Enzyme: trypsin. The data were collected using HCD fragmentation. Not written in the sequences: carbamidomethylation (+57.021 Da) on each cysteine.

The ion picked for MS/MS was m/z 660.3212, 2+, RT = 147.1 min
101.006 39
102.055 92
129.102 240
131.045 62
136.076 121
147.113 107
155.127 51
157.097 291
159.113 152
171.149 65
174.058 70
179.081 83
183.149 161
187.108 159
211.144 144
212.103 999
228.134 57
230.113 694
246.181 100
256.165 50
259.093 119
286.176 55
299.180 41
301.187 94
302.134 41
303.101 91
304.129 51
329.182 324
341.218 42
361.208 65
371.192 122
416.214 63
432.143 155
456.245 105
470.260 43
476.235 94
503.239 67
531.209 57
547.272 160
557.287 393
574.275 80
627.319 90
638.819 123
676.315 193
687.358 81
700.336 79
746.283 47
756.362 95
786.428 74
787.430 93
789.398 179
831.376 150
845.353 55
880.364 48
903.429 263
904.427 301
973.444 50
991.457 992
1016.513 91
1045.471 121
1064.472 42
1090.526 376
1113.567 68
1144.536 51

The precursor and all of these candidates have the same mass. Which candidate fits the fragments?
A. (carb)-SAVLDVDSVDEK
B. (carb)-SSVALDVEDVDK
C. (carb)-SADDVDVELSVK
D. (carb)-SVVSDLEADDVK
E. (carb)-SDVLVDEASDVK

Selected: D, (carb)-SVVSDLEADDVK. How many b and y ions does each candidate match? 2 for A, 4 for B, 5 for C, 14 for D and 5 for E.

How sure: very strong, 99%
Peak identities:
immonium E	102.055
y1-H2O	129.102
b1	131.045
y1	147.113
int VS-CO	159.113
int VS	187.108
b2-H2O	212.103
b2	230.113
y2	246.181
int VVS	286.176
a3	301.187
int VSD	302.134
b3	329.182
y3	361.208
b4	416.214
y4	476.235
y5	547.272
y6	676.315
y7	789.398
y8	904.427
y9-H2O	973.444
y9	991.457
y10	1090.526